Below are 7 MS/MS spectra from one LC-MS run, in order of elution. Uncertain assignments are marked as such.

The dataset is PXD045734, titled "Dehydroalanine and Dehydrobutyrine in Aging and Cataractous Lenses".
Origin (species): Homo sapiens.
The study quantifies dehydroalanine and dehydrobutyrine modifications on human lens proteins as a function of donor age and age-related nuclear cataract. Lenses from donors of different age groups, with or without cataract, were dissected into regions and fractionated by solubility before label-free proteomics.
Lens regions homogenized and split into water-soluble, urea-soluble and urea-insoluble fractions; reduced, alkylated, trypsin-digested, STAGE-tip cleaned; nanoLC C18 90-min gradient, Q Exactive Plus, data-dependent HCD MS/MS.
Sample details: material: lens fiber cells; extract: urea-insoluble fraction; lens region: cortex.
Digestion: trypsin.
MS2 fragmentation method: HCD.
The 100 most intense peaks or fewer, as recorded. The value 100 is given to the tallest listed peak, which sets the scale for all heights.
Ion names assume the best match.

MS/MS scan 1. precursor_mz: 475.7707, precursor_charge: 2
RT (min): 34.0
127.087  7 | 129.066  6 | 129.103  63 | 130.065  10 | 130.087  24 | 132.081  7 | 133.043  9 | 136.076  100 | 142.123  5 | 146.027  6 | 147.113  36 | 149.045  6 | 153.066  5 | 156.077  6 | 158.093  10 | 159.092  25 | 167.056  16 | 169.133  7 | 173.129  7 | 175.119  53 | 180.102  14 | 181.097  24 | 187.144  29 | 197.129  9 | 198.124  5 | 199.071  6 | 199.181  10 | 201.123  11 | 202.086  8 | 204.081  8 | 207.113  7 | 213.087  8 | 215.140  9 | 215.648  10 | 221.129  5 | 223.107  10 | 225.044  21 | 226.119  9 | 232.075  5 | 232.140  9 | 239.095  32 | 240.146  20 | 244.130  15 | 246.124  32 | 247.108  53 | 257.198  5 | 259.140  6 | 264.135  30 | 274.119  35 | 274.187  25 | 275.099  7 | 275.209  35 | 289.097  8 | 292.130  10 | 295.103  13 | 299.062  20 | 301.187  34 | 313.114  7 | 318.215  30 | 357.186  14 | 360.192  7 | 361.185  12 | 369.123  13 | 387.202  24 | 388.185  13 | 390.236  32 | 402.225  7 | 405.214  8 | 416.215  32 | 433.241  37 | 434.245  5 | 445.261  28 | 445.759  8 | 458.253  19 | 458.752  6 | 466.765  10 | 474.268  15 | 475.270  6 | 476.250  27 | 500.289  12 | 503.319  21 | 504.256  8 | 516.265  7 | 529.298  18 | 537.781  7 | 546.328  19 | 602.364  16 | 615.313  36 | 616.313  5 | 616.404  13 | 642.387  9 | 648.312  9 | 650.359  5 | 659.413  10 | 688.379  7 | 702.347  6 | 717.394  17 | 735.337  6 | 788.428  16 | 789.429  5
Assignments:
147.113	y1 +K
318.215	y2 +K(+43.01)
433.241	y3 +D
546.328	y4 +L
659.413	y5 +L
292.130	b2 +QY
405.214	b3 +L
129.103	y1-H2O
130.087	y1-NH3
301.187	y2-NH3
416.215	y3-NH3
529.298	y4-NH3
642.387	y5-NH3
274.119	b2-H2O
387.202	b3-H2O
388.185	b3-NH3
500.289	b4-H2O
615.313	b5-H2O
264.135	a2
466.765	precursor-H2O++
136.076	immonium Y
434.245	y3 isotope
616.313	b5-H2O isotope
Possible identities:
  QYLLDK(+43.01)K (90%)
Share of listed intensity explained: 37%

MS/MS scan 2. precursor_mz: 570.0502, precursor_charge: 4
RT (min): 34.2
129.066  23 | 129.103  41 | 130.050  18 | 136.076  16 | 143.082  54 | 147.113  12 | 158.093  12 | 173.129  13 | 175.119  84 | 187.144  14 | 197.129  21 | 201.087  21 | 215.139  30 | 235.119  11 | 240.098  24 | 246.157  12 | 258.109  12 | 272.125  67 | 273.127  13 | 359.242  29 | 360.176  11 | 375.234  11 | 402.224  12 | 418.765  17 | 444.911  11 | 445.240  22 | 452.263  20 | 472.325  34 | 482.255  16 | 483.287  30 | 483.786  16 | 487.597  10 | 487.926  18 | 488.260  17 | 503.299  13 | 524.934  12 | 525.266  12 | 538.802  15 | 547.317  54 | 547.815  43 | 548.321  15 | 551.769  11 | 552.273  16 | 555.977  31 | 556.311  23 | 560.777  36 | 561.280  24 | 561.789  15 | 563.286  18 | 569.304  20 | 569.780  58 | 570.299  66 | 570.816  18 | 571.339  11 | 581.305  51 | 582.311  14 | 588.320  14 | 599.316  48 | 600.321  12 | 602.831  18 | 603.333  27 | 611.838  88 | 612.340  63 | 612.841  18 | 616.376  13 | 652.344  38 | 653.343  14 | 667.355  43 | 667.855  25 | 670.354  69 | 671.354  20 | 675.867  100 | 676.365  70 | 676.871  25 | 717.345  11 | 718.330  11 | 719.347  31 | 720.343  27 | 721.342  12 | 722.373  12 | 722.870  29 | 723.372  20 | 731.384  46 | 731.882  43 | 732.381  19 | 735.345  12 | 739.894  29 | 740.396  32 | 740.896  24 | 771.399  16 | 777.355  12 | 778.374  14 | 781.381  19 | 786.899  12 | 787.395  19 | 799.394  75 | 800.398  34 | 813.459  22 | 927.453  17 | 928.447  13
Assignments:
175.119	y1 +R
246.157	y2 +A
359.242	y3 +L
472.325	y4 +L
418.765	y7++ +RAH
483.287	y8++ +E
547.317	y9++ +Q
611.838	y10++ +Q(+0.98)
675.867	y11++ +Q
739.894	y12++ +Q
599.316	b5
670.354	b6 +A
799.394	b7 +E
927.453	b8 +Q
158.093	y1-NH3
538.802	y9-NH3++
602.831	y10-H2O++
667.355	y11-NH3++
731.384	y12-NH3++
452.263	b4-H2O
581.305	b5-H2O
652.344	b6-H2O
781.381	b7-H2O
215.139	a2
771.399	a7
201.087	internal-AE
240.098	internal-EQ-H2O
258.109	internal-EQ
272.125	internal-AEA
273.127	internal-AEA isotope
483.786	y8++ isotope
547.815	y9++ isotope
548.321	y9++ 2nd isotope
582.311	b5-H2O isotope
600.321	b5 isotope
612.340	y10++ isotope
612.841	y10++ 2nd isotope
653.343	b6-H2O isotope
667.855	y11-NH3++ isotope
671.354	b6 isotope
676.365	y11++ isotope
676.871	y11++ 2nd isotope
731.882	y12-NH3++ isotope
732.381	y12-NH3++ 2nd isotope
740.396	y12++ isotope
740.896	y12++ 2nd isotope
800.398	b7 isotope
Possible identities:
  EIRAEAEQQQ(+0.98)QERAHLLAR (85%)
  EIRAEAEQQ(+0.98)QQERAHLLAR (10%)
Share of listed intensity explained: 61%

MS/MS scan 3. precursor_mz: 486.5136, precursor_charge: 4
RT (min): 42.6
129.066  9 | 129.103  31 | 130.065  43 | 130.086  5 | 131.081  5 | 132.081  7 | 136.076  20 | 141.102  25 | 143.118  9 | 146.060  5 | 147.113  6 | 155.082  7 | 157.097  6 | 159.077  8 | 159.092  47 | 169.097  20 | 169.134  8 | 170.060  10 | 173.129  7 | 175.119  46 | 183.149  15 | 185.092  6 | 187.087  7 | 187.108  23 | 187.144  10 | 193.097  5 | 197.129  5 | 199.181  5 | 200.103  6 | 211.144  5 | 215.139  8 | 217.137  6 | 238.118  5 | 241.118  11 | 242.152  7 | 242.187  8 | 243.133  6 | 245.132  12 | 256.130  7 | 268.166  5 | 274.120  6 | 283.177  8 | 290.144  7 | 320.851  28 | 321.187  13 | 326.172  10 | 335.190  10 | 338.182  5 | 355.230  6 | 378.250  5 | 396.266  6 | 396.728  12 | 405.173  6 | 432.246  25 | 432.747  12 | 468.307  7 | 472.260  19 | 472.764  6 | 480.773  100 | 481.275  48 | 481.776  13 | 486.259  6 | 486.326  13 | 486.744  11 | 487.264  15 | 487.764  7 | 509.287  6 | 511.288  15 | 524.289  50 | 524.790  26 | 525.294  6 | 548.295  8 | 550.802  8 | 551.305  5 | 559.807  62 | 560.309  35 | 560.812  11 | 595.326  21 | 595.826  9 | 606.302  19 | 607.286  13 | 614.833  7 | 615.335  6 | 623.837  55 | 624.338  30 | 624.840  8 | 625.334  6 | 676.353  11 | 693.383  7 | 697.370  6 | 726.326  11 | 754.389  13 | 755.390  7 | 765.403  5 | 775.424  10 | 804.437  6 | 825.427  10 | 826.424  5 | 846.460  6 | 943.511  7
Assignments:
175.119	y1 +R
693.383	y5
396.728	y6++ +V
432.246	y7++ +A
480.773	y8++ +P
320.851	y8+++
524.289	y9++ +S
559.807	y10++ +A
595.326	y11++ +A
623.837	y12++ +G
283.177	b2 +(+57.02)-KP
396.266	b3 +I
511.288	b4 +D
697.370	b5 +W
754.389	b6 +G
825.427	b7 +A
548.295	y4-NH3
676.353	y5-NH3
775.424	y6-NH3
846.460	y7-NH3
943.511	y8-NH3
472.260	y8-NH3++
550.802	y10-H2O++
614.833	y12-H2O++
378.250	b3-H2O
129.066	internal-GA
131.081	internal-AS-CO
141.102	internal-PA-CO
157.097	internal-SP-CO
159.077	internal-AS
169.097	internal-PA
183.149	internal-PI-CO
185.092	internal-SP
200.103	internal-GAA
211.144	internal-PI
238.118	internal-ASP-H2O
256.130	internal-ASP
268.166	internal-PAV
326.172	internal-PID
159.092	immonium W
321.187	y8+++ isotope
432.747	y7++ isotope
472.764	y8-NH3++ isotope
481.275	y8++ isotope
481.776	y8++ 2nd isotope
524.790	y9++ isotope
525.294	y9++ 2nd isotope
551.305	y10-H2O++ isotope
560.309	y10++ isotope
560.812	y10++ 2nd isotope
595.826	y11++ isotope
615.335	y12-H2O++ isotope
624.338	y12++ isotope
624.840	y12++ 2nd isotope
755.390	b6 isotope
826.424	b7 isotope
Possible identities:
  (+57.02)-KPIDWGAASPAVQSFRR (25%)
  KPID(+57.02)WGAASPAVQSFRR (20%)
  K(+57.02)PIDWGAASPAVQSFRR (20%)

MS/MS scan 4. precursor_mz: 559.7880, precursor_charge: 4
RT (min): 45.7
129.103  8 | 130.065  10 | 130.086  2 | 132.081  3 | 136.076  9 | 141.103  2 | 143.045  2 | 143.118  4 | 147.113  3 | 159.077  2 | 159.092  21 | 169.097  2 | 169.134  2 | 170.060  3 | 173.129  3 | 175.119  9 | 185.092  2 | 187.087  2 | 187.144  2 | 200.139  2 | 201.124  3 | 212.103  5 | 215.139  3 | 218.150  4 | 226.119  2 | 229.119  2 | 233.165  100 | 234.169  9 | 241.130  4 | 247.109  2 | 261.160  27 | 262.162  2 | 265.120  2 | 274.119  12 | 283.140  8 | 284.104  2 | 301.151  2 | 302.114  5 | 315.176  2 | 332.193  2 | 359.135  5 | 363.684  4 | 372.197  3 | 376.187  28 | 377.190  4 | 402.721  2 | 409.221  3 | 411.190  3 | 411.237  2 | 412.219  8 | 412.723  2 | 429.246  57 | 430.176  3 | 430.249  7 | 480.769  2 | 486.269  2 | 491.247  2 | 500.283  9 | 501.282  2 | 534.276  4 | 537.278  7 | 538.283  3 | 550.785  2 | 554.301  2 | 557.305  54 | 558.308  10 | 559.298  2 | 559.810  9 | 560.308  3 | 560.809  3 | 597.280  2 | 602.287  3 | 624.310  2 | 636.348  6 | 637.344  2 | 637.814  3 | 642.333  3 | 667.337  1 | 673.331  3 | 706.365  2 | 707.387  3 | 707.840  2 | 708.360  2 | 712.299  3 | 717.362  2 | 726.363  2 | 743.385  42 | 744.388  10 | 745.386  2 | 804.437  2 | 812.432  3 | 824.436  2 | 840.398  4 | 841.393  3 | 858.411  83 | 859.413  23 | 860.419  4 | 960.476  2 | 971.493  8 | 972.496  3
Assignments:
175.119	y1 +R
409.221	y3 +SF
537.278	y4 +Q
636.348	y5 +V
707.387	y6 +A
804.437	y7 +P
402.721	y7++
960.476	b7
602.287	b9++ +WG
637.814	b10++ +A
673.331	b11++ +A
707.840	b12-H2O++
265.120	a2
136.076	immonium Y
159.092	immonium W
538.283	y4 isotope
Possible identities:
  EYRK(+58.01)PIDWGAASPAVQSFR (35%)

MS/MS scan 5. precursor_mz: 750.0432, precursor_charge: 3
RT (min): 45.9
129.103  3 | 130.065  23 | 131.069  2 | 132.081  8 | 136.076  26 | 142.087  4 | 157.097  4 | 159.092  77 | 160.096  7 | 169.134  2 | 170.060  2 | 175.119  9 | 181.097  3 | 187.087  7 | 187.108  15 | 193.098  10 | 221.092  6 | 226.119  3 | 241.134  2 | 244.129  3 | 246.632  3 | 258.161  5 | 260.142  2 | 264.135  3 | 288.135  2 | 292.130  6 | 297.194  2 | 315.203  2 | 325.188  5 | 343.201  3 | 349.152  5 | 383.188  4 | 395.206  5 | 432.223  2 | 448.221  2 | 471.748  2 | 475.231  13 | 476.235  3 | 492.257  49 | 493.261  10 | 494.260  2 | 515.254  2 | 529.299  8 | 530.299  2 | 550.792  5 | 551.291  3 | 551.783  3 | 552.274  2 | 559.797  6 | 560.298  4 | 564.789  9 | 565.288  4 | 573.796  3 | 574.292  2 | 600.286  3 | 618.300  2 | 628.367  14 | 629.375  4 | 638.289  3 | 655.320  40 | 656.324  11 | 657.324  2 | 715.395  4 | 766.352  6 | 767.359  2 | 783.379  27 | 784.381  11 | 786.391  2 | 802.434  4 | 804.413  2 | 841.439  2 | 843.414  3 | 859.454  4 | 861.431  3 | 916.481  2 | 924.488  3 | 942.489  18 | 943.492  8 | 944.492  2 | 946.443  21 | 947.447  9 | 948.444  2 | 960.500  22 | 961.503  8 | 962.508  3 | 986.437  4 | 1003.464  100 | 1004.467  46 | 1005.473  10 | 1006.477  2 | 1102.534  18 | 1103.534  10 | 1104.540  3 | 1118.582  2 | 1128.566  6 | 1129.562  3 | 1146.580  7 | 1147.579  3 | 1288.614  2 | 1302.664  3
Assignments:
175.119	y1 +R
395.206	y3 +GY
492.257	y4 +P
246.632	y4++
655.320	y5 +Y
783.379	y6 +Q
946.443	y7 +Y
1003.464	y8 +G
1102.534	y9 +V
1288.614	y10 +W
157.097	b2 +VG
244.129	b3 +S
343.201	b4 +V
529.299	b5 +K(+58.01)
628.367	b6 +V
715.395	b7 +S
802.434	b8 +S
859.454	b9 +G
960.500	b10 +T
1146.580	b11 +W
573.796	b11++
1302.664	b13 +VG
475.231	y4-NH3
638.289	y5-NH3
766.352	y6-NH3
986.437	y8-NH3
226.119	b3-H2O
325.188	b4-H2O
841.439	b9-H2O
942.489	b10-H2O
471.748	b10-H2O++
1128.566	b11-H2O
564.789	b11-H2O++
129.103	a2
315.203	a4
1118.582	a11
187.108	internal-SV
193.098	internal-GY-CO
221.092	internal-GY
260.142	internal-TW-CO
264.135	internal-YQ-CO
288.135	internal-TW
292.130	internal-YQ
349.152	internal-GYQ
448.221	internal-VGYQ
136.076	immonium Y
159.092	immonium W
160.096	immonium W isotope
476.235	y4-NH3 isotope
493.261	y4 isotope
494.260	y4 2nd isotope
530.299	b5 isotope
565.288	b11-H2O++ isotope
574.292	b11++ isotope
629.375	b6 isotope
656.324	y5 isotope
657.324	y5 2nd isotope
767.359	y6-NH3 isotope
784.381	y6 isotope
943.492	b10-H2O isotope
944.492	b10-H2O 2nd isotope
947.447	y7 isotope
948.444	y7 2nd isotope
961.503	b10 isotope
962.508	b10 2nd isotope
1004.467	y8 isotope
1005.473	y8 2nd isotope
1006.477	y8 3rd isotope
1103.534	y9 isotope
1104.540	y9 2nd isotope
1129.562	b11-H2O isotope
1147.579	b11 isotope
Possible identities:
  VGSVK(+58.01)VSSGTWVGYQYPGYR (75%)

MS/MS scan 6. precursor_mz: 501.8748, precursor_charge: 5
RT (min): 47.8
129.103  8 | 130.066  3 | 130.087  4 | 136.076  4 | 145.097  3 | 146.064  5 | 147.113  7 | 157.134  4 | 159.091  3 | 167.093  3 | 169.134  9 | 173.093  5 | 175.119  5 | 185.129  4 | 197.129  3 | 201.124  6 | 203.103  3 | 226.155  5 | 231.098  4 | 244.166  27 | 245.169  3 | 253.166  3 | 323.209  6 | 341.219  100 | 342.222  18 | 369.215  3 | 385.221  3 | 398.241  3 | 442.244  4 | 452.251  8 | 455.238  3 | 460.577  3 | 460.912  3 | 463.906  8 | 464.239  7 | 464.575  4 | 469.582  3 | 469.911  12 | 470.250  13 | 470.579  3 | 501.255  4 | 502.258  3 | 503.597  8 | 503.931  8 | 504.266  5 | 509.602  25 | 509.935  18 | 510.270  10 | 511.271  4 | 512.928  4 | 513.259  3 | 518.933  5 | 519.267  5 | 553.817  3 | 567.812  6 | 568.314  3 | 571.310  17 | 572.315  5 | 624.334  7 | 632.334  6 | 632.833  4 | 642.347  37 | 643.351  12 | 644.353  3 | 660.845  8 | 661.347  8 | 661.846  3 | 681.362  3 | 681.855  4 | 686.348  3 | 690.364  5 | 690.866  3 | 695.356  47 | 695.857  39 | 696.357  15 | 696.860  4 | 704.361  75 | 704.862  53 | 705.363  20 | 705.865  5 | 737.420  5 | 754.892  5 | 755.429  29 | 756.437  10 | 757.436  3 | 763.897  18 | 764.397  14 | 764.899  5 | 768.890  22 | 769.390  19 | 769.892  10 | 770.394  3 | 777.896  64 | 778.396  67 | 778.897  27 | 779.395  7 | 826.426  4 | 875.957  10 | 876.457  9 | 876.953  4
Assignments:
147.113	y1 +K
244.166	y2 +P
341.219	y3 +P
571.310	y5 +TE
642.347	y6 +A
755.429	y7 +L
385.221	b3 +LRD
567.812	b8++
632.334	b9++ +E
660.845	b10++ +G
704.361	b11++ +S
469.911	b11+++
777.896	b12++ +F
518.933	b12+++
826.426	b13++ +P
875.957	b14++ +V
129.103	y1-H2O
130.087	y1-NH3
226.155	y2-H2O
323.209	y3-H2O
452.251	y4-H2O
624.334	y6-H2O
737.420	y7-H2O
369.215	y7-H2O++
253.166	b2-NH3
695.356	b11-H2O++
768.890	b12-H2O++
145.097	internal-AT-CO
157.134	internal-LA-CO
169.134	internal-PV-CO
173.093	internal-AT
185.129	internal-LA
197.129	internal-PV
203.103	internal-TE-CO
231.098	internal-TE
159.091	immonium W
245.169	y2 isotope
342.222	y3 isotope
470.250	b11+++ isotope
519.267	b12+++ isotope
568.314	b8++ isotope
572.315	y5 isotope
632.833	b9++ isotope
643.351	y6 isotope
644.353	y6 2nd isotope
661.347	b10++ isotope
661.846	b10++ 2nd isotope
695.857	b11-H2O++ isotope
696.357	b11-H2O++ 2nd isotope
696.860	b11-H2O++ 3rd isotope
704.862	b11++ isotope
705.363	b11++ 2nd isotope
705.865	b11++ 3rd isotope
756.437	y7 isotope
757.436	y7 2nd isotope
769.390	b12-H2O++ isotope
769.892	b12-H2O++ 2nd isotope
770.394	b12-H2O++ 3rd isotope
778.396	b12++ isotope
778.897	b12++ 2nd isotope
779.395	b12++ 3rd isotope
876.457	b14++ isotope
876.953	b14++ 2nd isotope
Possible identities:
  LRDK(+57.02)QWHLEGSFPVLATEPPK (35%)
  LRDKQWH(+57.02)LEGSFPVLATEPPK (20%)
  LRD(+57.02)KQWHLEGSFPVLATEPPK (10%)

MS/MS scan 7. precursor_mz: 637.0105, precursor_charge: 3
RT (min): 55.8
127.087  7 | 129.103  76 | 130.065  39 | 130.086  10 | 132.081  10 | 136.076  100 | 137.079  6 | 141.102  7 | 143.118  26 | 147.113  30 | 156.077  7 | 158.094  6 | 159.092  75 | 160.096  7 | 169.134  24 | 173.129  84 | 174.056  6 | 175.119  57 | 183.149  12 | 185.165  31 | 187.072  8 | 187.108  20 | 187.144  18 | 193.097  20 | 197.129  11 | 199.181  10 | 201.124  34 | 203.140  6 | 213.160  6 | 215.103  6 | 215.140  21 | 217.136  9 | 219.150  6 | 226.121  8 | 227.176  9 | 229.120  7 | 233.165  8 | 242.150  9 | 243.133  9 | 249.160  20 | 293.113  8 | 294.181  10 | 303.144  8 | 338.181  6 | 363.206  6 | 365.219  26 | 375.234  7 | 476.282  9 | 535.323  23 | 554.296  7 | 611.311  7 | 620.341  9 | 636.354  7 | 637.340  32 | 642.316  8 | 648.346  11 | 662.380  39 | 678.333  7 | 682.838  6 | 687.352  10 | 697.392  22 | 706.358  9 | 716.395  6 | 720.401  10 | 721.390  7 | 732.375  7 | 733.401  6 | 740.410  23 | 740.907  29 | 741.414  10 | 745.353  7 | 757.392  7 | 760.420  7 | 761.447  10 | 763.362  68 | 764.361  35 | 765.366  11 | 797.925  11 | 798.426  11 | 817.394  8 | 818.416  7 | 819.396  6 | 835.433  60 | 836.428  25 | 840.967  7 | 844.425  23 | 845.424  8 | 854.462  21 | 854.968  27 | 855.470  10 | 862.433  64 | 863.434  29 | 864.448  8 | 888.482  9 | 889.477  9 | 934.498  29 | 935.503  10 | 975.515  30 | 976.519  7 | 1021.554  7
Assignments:
147.113	y1 +K
294.181	y2 +F
365.219	y3 +A
535.323	y5 +AV
721.390	y7 +N(+0.98)A
835.433	y8 +N
934.498	y9 +V
716.395	y14++
763.362	b7
862.433	b8 +V
975.515	b9 +L
129.103	y1-H2O
130.086	y1-NH3
745.353	b7-H2O
844.425	b8-H2O
242.150	internal-AAV
136.076	immonium Y
137.079	immonium Y isotope
764.361	b7 isotope
765.366	b7 2nd isotope
845.424	b8-H2O isotope
863.434	b8 isotope
935.503	y9 isotope
976.519	b9 isotope
Possible identities:
  KEYGGLN(+0.98)VLVNN(+0.98)AAVAFK (50%)
  KEYGGLN(+0.98)VLVN(+0.98)NAAVAFK (45%)